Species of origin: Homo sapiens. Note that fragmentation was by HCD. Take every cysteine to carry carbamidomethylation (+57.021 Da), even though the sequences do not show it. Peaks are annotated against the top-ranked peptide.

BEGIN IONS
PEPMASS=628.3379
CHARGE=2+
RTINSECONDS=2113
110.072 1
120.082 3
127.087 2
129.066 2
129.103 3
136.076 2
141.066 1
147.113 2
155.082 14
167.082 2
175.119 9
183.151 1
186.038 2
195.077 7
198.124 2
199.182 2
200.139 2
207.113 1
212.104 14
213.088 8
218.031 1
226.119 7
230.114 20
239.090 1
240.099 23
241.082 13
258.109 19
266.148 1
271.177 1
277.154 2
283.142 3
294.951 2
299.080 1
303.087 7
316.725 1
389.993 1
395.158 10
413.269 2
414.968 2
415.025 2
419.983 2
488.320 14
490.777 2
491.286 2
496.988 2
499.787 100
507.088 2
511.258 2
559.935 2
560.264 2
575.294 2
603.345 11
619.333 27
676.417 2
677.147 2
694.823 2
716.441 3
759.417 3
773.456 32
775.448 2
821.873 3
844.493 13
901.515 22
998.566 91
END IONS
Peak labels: y1 +R 175.12, y4 +SLI 488.32, y5 +D 603.35, y6 +L 716.44, y7 +G 773.46, y8 +A 844.49, y9 +G 901.52, y10 +P 998.57, y10(2+) 499.79, b2 +QE 258.11, y2-NH3 271.18, y10-H2O(2+) 490.78, b2-H2O 240.10, b2-NH3 241.08, b4-NH3 395.16, a2 230.11, prec-H2O(2+) 619.33, PG-CO internal 127.09, GA internal 129.07, PG internal 155.08, PGA internal 226.12, PGAG internal 283.14
Likeliest peptide: QEPGAGLDSLIR (confidence 99%)
Bonds covered: 8 of 11
Source protein: Integrin beta-1-binding protein 2 (ITGB1BP2, Q9UKP3)